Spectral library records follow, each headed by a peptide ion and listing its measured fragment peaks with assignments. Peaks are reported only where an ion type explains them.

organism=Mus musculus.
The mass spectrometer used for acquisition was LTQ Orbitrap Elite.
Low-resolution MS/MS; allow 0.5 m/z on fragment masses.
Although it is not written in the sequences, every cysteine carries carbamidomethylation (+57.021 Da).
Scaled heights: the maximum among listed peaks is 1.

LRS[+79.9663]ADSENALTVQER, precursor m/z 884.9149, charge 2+
(432.20,0.07) = y3
(525.27,0.46) = b5-H3PO4
(526.20,0.11) = b5-H3PO4 isotope
(531.25,0.10) = y4
(623.22,0.28) = b5
(624.20,0.07) = b5 isotope
(632.33,0.18) = y5
(741.36,0.16) = b7-H3PO4
(745.38,0.14) = y6
(839.40,0.10) = b7
(875.52,0.54) = precursor-H2O 2+
(930.46,0.22) = y8
(931.50,0.11) = y8 isotope
(1024.39,0.08) = b9
(1039.53,0.10) = b10-H3PO4
(1040.59,0.06) = b10-H3PO4 isotope
(1059.58,0.14) = y9
(1060.45,0.10) = y9 isotope
(1128.51,0.19) = y10-H2O
(1129.47,0.12) = y10-H2O isotope
(1137.47,0.12) = b10
(1140.39,0.06) = b11-H3PO4
(1146.56,1.00) = y10
(1147.52,0.38) = y10 isotope
(1238.44,0.07) = b11
(1239.65,0.09) = b12-H3PO4
(1261.64,0.10) = y11
(1332.53,0.17) = y12
(1333.65,0.09) = y12 isotope
(1401.63,0.20) = y13-H3PO4
(1402.61,0.12) = y13-H3PO4 isotope
(1496.67,0.10) = b14-H3PO4
(1497.62,0.09) = b14-H3PO4 isotope
Confidence: very high, 99%

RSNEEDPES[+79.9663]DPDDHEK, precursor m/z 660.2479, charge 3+
(370.64,0.09) = y6 2+
(413.19,0.02) = y3
(462.87,0.07) = y8-H3PO4 2+
(528.26,0.04) = y4
(567.00,0.15) = y9-H2O 2+
(571.52,0.04) = b10-H3PO4 2+
(575.98,1.00) = y9 2+ or y10-H3PO4 2+
(615.73,0.08) = y10-H2O 2+
(616.60,0.14) = y10-NH3 2+ or b5
(731.24,0.57) = b6
(732.22,0.20) = b6 isotope
(740.27,0.09) = y6
(741.24,0.02) = y6 isotope
(1141.28,0.03) = b10-H3PO4
(1142.34,0.02) = b10-H3PO4 isotope
(1239.29,0.02) = b10
(1240.44,0.01) = b10 isotope
Confidence: very high, 99%

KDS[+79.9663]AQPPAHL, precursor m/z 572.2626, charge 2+
(244.16,0.09) = b2
(269.15,0.16) = y2
(313.17,0.05) = b3-H3PO4
(340.18,0.06) = y3
(384.15,0.04) = b4-H3PO4
(411.11,0.04) = b3
(437.32,0.13) = y4
(438.34,0.05) = y4 isotope
(457.79,0.43) = b9-H3PO4 2+
(465.03,0.04) = b4-NH3
(482.15,0.04) = b4
(506.90,0.62) = b9 2+
(508.35,0.11) = y9 2+
(512.22,0.33) = b5-H3PO4
(534.29,0.57) = y5
(535.19,0.07) = y5 isotope
(563.16,1.00) = precursor-H2O 2+
(593.17,0.10) = b5-NH3
(610.18,0.48) = b5
(611.21,0.10) = b5 isotope
(645.32,0.09) = y6-NH3
(646.41,0.04) = y6-NH3 isotope
(662.36,0.04) = y6
(707.21,0.05) = b6
(733.39,0.14) = y7
(777.35,0.12) = b8-H3PO4
(778.28,0.06) = b8-H3PO4 isotope
(802.34,0.13) = y8-H3PO4
(803.35,0.05) = y8-H3PO4 isotope
(875.26,0.10) = b8
(876.33,0.04) = b8 isotope
(900.34,0.06) = y8
(917.37,0.13) = y9-H3PO4
Confidence: very high, 99%